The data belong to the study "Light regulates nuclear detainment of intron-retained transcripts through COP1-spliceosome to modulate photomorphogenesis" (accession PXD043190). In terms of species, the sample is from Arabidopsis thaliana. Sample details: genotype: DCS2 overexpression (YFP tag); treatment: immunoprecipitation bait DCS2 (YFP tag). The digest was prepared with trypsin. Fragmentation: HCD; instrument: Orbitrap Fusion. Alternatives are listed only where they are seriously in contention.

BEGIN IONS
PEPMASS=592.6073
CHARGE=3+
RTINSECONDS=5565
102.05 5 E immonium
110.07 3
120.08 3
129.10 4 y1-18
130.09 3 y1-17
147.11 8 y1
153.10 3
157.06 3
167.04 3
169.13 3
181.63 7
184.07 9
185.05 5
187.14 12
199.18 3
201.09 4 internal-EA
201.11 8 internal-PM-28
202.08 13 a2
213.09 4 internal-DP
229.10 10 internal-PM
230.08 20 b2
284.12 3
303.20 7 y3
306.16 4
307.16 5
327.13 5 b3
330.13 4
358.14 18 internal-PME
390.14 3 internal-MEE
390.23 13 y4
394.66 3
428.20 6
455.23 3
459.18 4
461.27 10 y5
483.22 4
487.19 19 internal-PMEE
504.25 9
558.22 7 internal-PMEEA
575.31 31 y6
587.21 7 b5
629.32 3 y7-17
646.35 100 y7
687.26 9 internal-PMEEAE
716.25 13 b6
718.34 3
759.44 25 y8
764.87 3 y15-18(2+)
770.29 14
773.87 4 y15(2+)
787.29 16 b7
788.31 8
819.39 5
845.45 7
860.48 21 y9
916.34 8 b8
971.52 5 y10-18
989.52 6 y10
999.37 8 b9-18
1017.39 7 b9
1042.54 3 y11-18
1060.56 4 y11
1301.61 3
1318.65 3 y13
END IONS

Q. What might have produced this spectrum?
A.
1) NDPMEEAETIANASGVK (0.99)